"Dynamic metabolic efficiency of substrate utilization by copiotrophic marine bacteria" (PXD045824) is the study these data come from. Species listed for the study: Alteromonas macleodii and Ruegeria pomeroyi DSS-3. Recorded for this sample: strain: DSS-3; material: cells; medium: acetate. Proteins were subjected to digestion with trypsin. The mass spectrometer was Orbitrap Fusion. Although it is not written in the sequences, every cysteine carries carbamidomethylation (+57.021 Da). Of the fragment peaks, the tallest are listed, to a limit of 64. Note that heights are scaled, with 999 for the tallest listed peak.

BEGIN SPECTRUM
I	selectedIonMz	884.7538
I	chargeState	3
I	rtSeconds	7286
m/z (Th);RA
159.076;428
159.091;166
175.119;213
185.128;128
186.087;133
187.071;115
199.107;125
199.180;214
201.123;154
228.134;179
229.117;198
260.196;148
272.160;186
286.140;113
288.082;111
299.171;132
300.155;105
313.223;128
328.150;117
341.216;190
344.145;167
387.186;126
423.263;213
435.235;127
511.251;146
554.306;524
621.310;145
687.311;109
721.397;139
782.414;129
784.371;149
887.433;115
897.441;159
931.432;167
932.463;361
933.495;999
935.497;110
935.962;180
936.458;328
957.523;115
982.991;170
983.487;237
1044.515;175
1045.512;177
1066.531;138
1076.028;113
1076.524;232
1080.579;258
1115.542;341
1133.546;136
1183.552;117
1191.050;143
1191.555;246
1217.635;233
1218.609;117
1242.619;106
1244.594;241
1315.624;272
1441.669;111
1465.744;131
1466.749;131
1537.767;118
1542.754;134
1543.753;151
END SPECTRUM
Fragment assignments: y2+ +LK = 260.20, y3+ +Y = 423.26, y9+ = 933.50, y10+ +F = 1080.58, y11+ +H = 1217.64, y13+ +TF = 1465.74, y17++ = 932.46, y18++ +T = 982.99, y20++ +GE = 1076.03, y21++ +D = 1133.55, y22++ +D = 1191.05, b2+ +SA = 159.08, b3+ +I = 272.16, b4+ +D = 387.19, int GGL = 228.13, int DDG = 288.08, int GGLA = 299.17, int AID = 300.16, int ETP = 328.15, int IDD = 344.15, int PGGLAD = 511.25, y18++ 13C = 983.49, y20++ 13C = 1076.52, y22++ 13C = 1191.56, y13+ 13C = 1466.75
Likeliest peptide: SAIDDGETPTEATFHFPGGLADYLK
Chance of being right: 99%
Not ruled out: n/a
Modifications: none | Chemical formula: C119H174N28O41 | Calculated mass: 2651.2391 Da | Intensity explained: 45% | Cleavages seen: 12 of 24 | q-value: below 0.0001 | Protein: DNA topoisomerase 4 subunit B (parE, Q5LU07) | Residues: 216-240 | Protein's organism: Ruegeria pomeroyi | Observed mass: 2651.240 Da